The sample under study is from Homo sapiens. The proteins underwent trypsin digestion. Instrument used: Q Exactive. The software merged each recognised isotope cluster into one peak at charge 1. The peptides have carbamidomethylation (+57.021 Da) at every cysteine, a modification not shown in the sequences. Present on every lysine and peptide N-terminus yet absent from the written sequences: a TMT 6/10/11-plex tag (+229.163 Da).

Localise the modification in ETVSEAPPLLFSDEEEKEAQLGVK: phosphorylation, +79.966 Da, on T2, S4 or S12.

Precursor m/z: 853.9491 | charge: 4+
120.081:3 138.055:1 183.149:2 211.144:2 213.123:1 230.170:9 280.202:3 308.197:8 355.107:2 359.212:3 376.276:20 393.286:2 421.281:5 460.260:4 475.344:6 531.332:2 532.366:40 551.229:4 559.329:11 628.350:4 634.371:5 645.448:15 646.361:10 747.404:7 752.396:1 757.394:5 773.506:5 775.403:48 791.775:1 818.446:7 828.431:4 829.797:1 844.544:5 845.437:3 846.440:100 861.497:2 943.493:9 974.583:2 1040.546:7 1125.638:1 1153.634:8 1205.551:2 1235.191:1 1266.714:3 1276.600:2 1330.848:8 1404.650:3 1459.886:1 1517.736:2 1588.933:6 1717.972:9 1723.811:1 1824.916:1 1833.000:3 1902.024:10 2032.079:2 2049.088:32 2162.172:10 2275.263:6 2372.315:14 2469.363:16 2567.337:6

Ion evidence (b4 at 646.361, b5 at 775.403 and b6 at 846.440) fits S12, not S4. Putting the modification on S12 matches b3 at 559.329, b5 at 775.403 and b6 at 846.440; putting it on T2 does not. The site is S12: ETVSEAPPLLFS[Phospho]DEEEKEAQLGVK.

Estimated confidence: 0.99
Assigned peaks:
846.440	b6
775.403	b5
532.366	y3
2049.088	y14-98
376.276	y1
2469.363	y18-98
645.448	y4
2372.315	y17-98
559.329	b3
2162.172	y15-98
646.361	b4
1902.024	y13-98
230.170	whole tag
1717.972	y11
943.493	b7
1153.634	b9
1330.848	y8
308.197	internal PPL
747.404	a5
818.446	a6
1040.546	b8
475.344	y2
1588.933	y10
2567.337	y18
2275.263	y16-98
844.544	y6
757.394	b5-18
773.506	y5
421.281	internal PPLL
460.260	b2
828.431	b6-18
628.350	b4-18
359.212	b1
1266.714	b10
1833.000	y12
120.081	imm F
183.149	internal PL-28
211.144	internal PL
531.332	a3
1276.600	b18-17^2+
1125.638	a9
1235.191	y18-98^2+
1459.886	y9